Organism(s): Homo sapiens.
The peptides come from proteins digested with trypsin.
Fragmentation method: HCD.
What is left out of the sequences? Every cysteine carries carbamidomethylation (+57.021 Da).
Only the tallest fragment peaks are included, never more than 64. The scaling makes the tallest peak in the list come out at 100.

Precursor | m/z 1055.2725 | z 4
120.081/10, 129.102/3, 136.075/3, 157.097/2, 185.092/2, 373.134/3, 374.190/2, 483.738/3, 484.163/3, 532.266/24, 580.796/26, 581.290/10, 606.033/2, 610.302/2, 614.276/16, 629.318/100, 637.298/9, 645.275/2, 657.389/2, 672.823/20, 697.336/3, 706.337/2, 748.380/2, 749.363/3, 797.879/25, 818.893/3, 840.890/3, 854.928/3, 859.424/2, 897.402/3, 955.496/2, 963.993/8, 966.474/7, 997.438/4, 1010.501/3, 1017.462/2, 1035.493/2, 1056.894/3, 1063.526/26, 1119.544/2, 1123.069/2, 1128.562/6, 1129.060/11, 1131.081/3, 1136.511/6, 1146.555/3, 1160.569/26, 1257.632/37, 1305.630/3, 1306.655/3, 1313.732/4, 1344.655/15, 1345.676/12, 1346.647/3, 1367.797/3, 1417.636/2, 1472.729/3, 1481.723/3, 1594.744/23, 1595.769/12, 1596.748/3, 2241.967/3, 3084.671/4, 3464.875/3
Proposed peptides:
1. IN[+0.9840]GEAQPWLSTSTEGLKIPMTPTSSFVSPPPPTASPHSNR [85%]
2. INGEAQ[+0.9840]PWLSTSTEGLKIPMTPTSSFVSPPPPTASPHSNR [5%]
These differ only in where the modification sits.
Elemental formula: C186H289N49O61S
Theoretical neutral mass: 4217.0739 Da
Precursor error: -3.1 ppm
Bonds covered: 12 of 39
Observed mass: 4217.061 Da
Labelled peaks (top candidate): 629.318 y12^2; 1257.632 y12; 1160.569 y11; 580.796 y11^2; 1063.526 y10; 532.266 y10^2; 614.276 b6; 1344.655 y13; 1129.060 b21^2 iso1; 120.081 imm F; 963.993 b18^2; 966.474 y9; 1128.562 b21^2; 1010.501 b9; 897.402 b8; 1146.555 y22^2; 1472.729 b28-NH3^2; 483.738 y9^2; 1305.630 b25-H2O^2; 697.336 y6; 373.134 int(N[+0.9840]GEA); 1119.544 b21-H2O^2; 610.302 y5; 157.097 int(SP-CO); 185.092 int(SP)